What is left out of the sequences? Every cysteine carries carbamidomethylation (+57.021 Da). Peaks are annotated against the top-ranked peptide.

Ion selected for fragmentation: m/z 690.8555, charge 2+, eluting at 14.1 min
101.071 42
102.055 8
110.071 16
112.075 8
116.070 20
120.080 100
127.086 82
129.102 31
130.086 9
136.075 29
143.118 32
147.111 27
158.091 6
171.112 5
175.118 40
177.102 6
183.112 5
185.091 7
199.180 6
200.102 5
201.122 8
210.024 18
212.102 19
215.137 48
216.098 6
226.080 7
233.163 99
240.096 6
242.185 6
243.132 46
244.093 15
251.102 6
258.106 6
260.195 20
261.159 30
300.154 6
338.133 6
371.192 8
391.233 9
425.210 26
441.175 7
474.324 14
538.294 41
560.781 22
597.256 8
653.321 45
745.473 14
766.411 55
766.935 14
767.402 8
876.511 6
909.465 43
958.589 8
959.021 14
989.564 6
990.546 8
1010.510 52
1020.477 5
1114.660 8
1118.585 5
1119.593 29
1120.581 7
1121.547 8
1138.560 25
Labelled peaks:
mz,ion
101.071,Q immonium
102.055,E immonium
136.075,Y immonium
158.091,y1-NH3
175.118,y1
215.137,a2
243.132,b2
371.192,b3
425.210,y3
538.294,y4
560.781,y9-H2O²⁺
653.321,y5
766.411,y6
909.465,y7
1010.510,y8
1121.547,y9-NH3
1138.560,y9
Matches: {"IEQTE(me)LDLSYR": 0.90}
PTMs: methylation on E5
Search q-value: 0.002
Protein: Glucose-6-phosphate 1-dehydrogenase (g6pd-1, Q557D2)
Location: 393-403
Species: Dictyostelium discoideum
Neutral mass: 1379.696 Da
Stretches of unproven order: I1-E2, S9-Y10

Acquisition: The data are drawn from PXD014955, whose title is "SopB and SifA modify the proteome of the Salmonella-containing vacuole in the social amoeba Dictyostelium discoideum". Species in the dataset: Dictyostelium discoideum and Salmonella enterica subsp. enterica serovar Typhimurium str. 14028S. Conditions of this sample: fraction: gel slice 5. The enzyme used for digestion was trypsin. These are HCD spectra acquired on Q Exactive.